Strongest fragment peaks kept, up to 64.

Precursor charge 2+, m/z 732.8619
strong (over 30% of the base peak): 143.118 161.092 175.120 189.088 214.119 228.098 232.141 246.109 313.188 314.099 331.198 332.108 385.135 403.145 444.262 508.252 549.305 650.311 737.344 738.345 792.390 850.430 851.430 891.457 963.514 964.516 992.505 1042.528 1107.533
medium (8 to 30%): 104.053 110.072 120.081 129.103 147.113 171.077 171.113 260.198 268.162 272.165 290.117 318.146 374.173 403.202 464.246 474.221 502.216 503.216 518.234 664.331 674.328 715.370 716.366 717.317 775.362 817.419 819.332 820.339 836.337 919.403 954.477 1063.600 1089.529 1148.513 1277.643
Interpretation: DDTAVLISGETSTR
ID confidence: confident
Modified residues: none | Molecular formula: C59H101N17O26 | Error: -0.8 ppm | Bond coverage: 8 of 13 | Species: Streptomyces rimosus | Neutral mass: 1463.709 Da | Order taken from the database: D1-T3, G9-E10, T11-T13
Assignments: 175.120 -> y1; 314.099 -> b3-H2O; 332.108 -> b3; 385.135 -> b4-H2O; 403.145 -> b4; 464.246 -> y4; 474.221 -> a5; 502.216 -> b5; 650.311 -> y6; 737.344 -> y7; 850.430 -> y8; 963.514 -> y9

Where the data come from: The sample was taken from Streptomyces rimosus subsp. rimosus. Cleavage enzyme: trypsin. MS used: Q Exactive HF. Fragments with a clear isotope pattern were recalculated as singly charged ions.